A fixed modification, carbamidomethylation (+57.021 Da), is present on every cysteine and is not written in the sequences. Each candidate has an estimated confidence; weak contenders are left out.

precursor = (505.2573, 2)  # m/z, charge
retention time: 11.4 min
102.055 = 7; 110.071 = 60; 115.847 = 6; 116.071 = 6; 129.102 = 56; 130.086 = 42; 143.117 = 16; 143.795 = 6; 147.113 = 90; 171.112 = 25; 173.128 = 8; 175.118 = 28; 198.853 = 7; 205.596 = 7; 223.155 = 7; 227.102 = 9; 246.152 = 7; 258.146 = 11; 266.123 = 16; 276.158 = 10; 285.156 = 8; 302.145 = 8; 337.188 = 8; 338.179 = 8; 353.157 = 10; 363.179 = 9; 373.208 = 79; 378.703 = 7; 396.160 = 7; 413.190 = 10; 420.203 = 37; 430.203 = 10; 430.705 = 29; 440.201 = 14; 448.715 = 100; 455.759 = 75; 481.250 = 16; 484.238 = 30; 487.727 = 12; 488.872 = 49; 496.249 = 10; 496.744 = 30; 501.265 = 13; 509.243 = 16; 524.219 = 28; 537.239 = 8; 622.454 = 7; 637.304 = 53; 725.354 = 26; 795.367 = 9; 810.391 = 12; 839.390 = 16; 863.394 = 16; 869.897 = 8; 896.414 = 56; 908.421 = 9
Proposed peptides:
1) LGNSHQPEK (99%)
Modifications: none
Formula: C42H68N14O15
Intensity explained: 70%
Bonds covered: 7 of 8
Order taken from the database: S4-H5
Assignments: 102.055 = E immonium, 110.071 = H immonium, 129.102 = y1-H2O, 130.086 = y1-NH3, 143.117 = a2, 147.113 = y1, 171.112 = b2, 227.102 = int PE, 258.146 = y2-H2O, 266.123 = int HQ, 276.158 = y2, 285.156 = b3, 353.157 = int SHQ, 363.179 = y6 2+, 373.208 = y3, 396.160 = int GNSH, 420.203 = y7 2+, 440.201 = y8-NH3 2+, 448.715 = y8 2+, 481.250 = a5, 484.238 = y4-NH3, 496.249 = prec-H2O 2+, 496.744 = prec-NH3 2+, 501.265 = y4, 509.243 = b5, 637.304 = b6, 725.354 = y6, 839.390 = y7, 863.394 = b8, 896.414 = y8

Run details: organism=Homo sapiens. Experimental condition: material: colorectal tissue, microdissected cells (FFPE); clinical group: adenoma. Proteins were subjected to digestion with trypsin. The experiment used HCD for fragmentation.